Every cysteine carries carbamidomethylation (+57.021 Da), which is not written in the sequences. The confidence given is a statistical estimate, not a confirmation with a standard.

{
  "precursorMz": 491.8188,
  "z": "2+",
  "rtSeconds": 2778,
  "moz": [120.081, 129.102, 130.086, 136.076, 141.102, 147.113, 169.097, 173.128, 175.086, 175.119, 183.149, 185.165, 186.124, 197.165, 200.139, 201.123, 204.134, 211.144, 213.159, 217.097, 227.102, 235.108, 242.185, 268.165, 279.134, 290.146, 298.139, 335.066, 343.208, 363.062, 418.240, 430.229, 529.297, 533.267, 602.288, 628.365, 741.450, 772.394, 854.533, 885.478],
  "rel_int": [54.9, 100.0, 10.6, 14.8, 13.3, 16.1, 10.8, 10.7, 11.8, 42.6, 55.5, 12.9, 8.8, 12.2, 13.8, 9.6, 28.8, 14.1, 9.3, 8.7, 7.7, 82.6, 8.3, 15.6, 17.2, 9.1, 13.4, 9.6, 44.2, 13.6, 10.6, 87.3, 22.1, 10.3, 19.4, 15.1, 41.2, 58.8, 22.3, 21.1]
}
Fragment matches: 147.113 y1 +K, 204.134 y2 +G, 430.229 y4 +PE, 529.297 y5 +V, 628.365 y6 +V, 741.450 y7 +L, 854.533 y8 +L, 242.185 b2 +KL, 129.102 y1-H2O, 130.086 y1-NH3, 186.124 y2-H2O
Putative peptide: KLLVVPEGK, confident, 99%
Error: +0.8 ppm
Share of listed intensity explained: 36%
Source protein: C3/C5 convertase (C3, A0A2B4SDG2)
Taxon: Stylophora pistillata
Residues whose order the peaks leave open: P6-E7

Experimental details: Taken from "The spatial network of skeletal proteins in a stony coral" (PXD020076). Derived from Stylophora pistillata. Proteins were cut into peptides with trypsin. The data come from Q Exactive HF.